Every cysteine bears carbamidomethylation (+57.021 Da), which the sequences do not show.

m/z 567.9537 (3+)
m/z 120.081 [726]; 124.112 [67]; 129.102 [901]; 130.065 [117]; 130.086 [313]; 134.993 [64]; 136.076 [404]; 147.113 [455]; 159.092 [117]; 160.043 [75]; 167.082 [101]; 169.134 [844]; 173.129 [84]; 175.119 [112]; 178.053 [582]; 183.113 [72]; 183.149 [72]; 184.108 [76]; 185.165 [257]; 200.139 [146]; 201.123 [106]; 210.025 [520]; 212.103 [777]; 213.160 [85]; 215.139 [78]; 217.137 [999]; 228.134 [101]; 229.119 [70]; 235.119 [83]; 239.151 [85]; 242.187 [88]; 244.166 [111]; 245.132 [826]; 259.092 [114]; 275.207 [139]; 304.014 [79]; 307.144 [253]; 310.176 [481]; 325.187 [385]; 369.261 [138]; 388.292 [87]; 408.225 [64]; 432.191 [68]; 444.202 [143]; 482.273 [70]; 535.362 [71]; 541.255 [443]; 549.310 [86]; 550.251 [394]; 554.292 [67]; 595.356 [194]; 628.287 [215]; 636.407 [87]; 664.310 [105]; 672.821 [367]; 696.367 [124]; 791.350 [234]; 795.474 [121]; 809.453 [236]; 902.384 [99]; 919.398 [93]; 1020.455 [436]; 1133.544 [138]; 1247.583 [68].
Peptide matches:
1. LMIPNITQYSPHCK (confidence 0.99)
Mods: only the fixed ones; Theoretical neutral mass: 1700.8378 Da; Precursor mass error: +0.8 ppm; Matched intensity: 45%; Cleavages seen: 11 of 13; Residues whose order the peaks leave open: L1-M2, T7-Q8
Peak assignments:
y1+	147.113
y2+	307.144
y3+	444.202
y4+	541.255
y5+	628.287
y6+	791.350
y8+	1020.455
y9+	1133.544
y10+	1247.583
y11++	672.821
b2+	245.132
y1-H2O+	129.102
y1-NH3+	130.086
y7-NH3+	902.384
y11-NH3++	664.310
a2+	217.137
internal-IPN	325.187
internal-PNITQ	554.292
Y immonium	136.076

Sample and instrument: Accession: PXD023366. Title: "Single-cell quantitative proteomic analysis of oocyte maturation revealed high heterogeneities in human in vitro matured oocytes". This one is from Homo sapiens. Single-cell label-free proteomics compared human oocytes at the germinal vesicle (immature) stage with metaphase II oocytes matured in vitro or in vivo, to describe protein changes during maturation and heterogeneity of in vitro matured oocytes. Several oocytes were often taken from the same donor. Conditions of this sample: material: oocyte (single cell); time: metaphase II; treatment: in vivo maturation. The proteins were cleaved with trypsin. MS/MS on Q Exactive HF, fragmentation by HCD.